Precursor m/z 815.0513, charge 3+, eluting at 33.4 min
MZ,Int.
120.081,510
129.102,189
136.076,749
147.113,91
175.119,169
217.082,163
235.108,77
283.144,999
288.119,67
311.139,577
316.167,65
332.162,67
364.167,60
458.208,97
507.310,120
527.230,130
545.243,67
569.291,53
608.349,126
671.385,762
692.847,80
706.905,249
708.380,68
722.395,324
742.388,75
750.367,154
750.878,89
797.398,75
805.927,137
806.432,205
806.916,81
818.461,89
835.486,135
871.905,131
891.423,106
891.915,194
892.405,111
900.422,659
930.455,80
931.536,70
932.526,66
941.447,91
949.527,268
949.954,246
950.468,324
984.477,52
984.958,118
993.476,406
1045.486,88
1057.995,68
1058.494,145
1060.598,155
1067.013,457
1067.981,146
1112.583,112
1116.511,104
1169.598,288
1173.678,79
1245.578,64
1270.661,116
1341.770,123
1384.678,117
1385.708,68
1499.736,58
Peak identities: 175.119 is y1 +R, 507.310 is y4 +GFK, 608.349 is y5 +T, 722.395 is y6 +N, 835.486 is y7 +I, 949.527 is y8 +N, 1112.583 is y9 +Y, 1169.598 is y10 +G, 1270.661 is y11 +T, 1384.678 is y12 +N, 692.847 is y12^2+, 1499.736 is y13 +D, 750.367 is y13^2+, 871.905 is y15^2+ +NE, 900.422 is y16^2+ +G, 949.954 is y17^2+ +V, 993.476 is y18^2+ +S, 1067.013 is y19^2+ +F, 311.139 is b2 +YF, 458.208 is b3 +F, 545.243 is b4 +S, 818.461 is y7-NH3, 891.423 is y16-H2O^2+, 891.915 is y16-NH3^2+, 941.447 is y17-NH3^2+, 984.477 is y18-H2O^2+, 984.958 is y18-NH3^2+, 1057.995 is y19-H2O^2+, 1058.494 is y19-NH3^2+, 527.230 is b4-H2O, 283.144 is a2, 235.108 is internal-FS, 120.081 is Imm-F, 136.076 is Imm-Y
Interpretation: YFFSVGNEDNTGYNINTGFKR
Posterior probability: 99%
Not ruled out: nothing close
Elemental formula: C110H155N29O35
Theoretical neutral mass: 2442.1240 Da
Precursor error: +3.3 ppm
Matched intensity: 67%
Backbone bonds with an ion: 16 of 20
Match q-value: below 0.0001
Protein: TonB-dependent receptor plug (Celly_0665, F0RB98)
Species: Cellulophaga lytica
Neutral mass: 2442.132 Da
Order not fixed by the main ion series: Y1-F2, N7-E8, G18-K20

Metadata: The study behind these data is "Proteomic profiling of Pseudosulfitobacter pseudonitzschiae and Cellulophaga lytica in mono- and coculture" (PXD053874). The study's record names Cellulophaga lytica and Pseudosulfitobacter pseudonitzschiae. Sample details: material: cells from agar colonies; medium: RMAR agar (1.2% agar). Proteolysis was carried out with trypsin. Setup: Orbitrap Exploris 480, HCD.